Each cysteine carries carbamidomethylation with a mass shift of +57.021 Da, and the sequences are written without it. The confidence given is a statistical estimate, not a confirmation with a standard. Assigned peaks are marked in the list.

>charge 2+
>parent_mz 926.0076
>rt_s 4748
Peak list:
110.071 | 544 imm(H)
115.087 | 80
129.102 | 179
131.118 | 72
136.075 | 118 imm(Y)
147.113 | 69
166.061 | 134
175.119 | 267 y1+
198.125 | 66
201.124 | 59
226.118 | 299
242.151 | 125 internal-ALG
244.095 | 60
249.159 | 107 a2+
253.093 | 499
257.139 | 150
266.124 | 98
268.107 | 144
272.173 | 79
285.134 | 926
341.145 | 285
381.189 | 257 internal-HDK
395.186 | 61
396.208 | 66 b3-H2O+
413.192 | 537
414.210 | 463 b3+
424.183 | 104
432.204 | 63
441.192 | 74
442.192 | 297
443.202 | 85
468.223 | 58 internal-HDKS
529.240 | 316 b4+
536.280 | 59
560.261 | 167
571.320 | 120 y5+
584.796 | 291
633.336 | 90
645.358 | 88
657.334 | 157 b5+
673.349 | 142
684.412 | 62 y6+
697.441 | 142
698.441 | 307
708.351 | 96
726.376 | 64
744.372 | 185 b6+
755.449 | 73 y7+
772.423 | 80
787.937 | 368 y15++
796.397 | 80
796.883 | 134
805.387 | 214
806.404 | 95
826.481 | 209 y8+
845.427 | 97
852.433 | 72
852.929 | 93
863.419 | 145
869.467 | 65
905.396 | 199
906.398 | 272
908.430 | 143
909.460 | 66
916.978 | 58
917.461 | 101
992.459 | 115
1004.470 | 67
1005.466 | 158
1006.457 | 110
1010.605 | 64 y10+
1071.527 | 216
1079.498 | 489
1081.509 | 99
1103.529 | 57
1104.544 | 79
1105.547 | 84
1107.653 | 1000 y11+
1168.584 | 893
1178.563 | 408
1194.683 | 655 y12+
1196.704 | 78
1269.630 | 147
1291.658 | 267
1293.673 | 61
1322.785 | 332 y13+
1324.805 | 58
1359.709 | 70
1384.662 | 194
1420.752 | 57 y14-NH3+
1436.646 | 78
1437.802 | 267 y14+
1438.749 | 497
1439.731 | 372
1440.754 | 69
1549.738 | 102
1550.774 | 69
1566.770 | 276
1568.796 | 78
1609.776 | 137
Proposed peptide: YIHDKSPAIAALGPIER
Confidence: secure
Modified residues: none
Elemental formula: C84H135N23O24
Precursor mass error: -2.4 ppm
Cleavages seen: 11 of 16
From protein: Mitochondrial-processing peptidase subunit beta (Pmpcb, Q9CXT8)
Organism: Mus musculus
Residues whose order the peaks leave open: Y1-I2, A8-I9, G13-E16
Likely interfering peptide: FHQFLVSETESGNISR [z=2] - 285.134 = b2+ | 413.192 = b3+ | 560.261 = b4+ | 633.336 = y6+ | 673.349 = b5+ | 863.419 = y8+ | 992.459 = y9+ | 1079.498 = y10+ | 1178.563 = y11+ | 1291.658 = y12+ | 1566.770 = y14+

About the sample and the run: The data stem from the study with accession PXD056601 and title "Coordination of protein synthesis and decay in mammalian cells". Source species: Mus musculus. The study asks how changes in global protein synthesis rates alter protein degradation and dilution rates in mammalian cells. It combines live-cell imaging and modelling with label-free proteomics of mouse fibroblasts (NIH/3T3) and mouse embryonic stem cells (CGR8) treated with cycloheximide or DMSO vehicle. The protease here was trypsin. Instrument and fragmentation method: Orbitrap Exploris 480, HCD.